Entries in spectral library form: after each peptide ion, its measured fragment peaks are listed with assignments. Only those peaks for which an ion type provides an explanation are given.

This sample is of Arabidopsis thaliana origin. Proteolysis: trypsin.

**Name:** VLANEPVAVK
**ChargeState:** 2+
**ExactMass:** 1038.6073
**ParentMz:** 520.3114
Ion m/z	Height	Annotation
147.112	14.2	y1
185.164	57.6	a2
213.159	26.1	b2
268.165	13.0	PVA internal
284.196	2.3	b3
317.218	11.0	y3
513.337	43.8	y5
642.375	4.4	y6
756.426	30.1	y7
827.463	100.0	y8
940.548	13.4	y9
How sure: confident

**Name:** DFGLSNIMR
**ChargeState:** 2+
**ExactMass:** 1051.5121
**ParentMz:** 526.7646
Ion m/z	Height	Annotation
143.117	15.6	GL-CO internal
158.093	1.2	y1-NH3
171.113	3.1	GL internal
235.108	73.5	a2
263.102	20.1	b2
289.134	1.9	y2-NH3
306.158	5.0	y2
315.169	3.3	LSN internal
320.124	20.6	b3
533.286	9.5	y4
620.319	60.6	y5
733.400	13.9	y6
790.425	100.0	y7
How sure: confident

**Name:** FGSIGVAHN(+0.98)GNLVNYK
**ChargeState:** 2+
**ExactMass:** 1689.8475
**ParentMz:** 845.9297
Ion m/z	Height	Annotation
147.112	28.3	y1
173.127	12.8	SI-CO internal
201.122	13.9	SI internal
205.096	19.0	b2
240.133	8.4	GSI-H2O internal
258.143	8.1	GSI internal
274.118	20.4	b3-H2O
292.127	36.3	b3
292.161	6.5	y2-H2O
310.174	57.6	y2
315.164	11.1	GSIG internal
377.216	4.7	a4
387.199	6.5	b4-H2O
405.212	4.6	b4
407.189	21.4	y3-NH3
424.216	77.2	y3
434.238	8.3	a5
444.221	12.4	b5-H2O
462.231	12.3	b5
523.283	21.2	y4
530.260	14.5	y9++
543.289	10.7	b6-H2O
565.779	16.1	y10++
614.330	9.0	b7-H2O
634.315	7.8	b13++
643.822	38.7	y12++
700.364	20.3	y13++
741.399	16.2	a8
764.364	13.6	b15-NH3++
769.396	40.8	b8
772.389	9.8	y15++
807.429	57.5	y7
836.917	41.5	prec-H2O++
884.423	32.3	b9
905.436	6.7	y8-NH3
922.457	100.0	y8
1055.490	31.0	b11
1059.518	89.9	y9
1113.524	9.0	y10-NH3
1130.552	96.0	y10
1140.564	20.6	a12
1168.566	47.9	b12
1229.628	10.8	y11
1239.639	8.0	a13
1267.635	73.2	b13
1286.639	53.9	y12
1381.675	48.5	b14
1544.741	16.9	b15
How sure: confident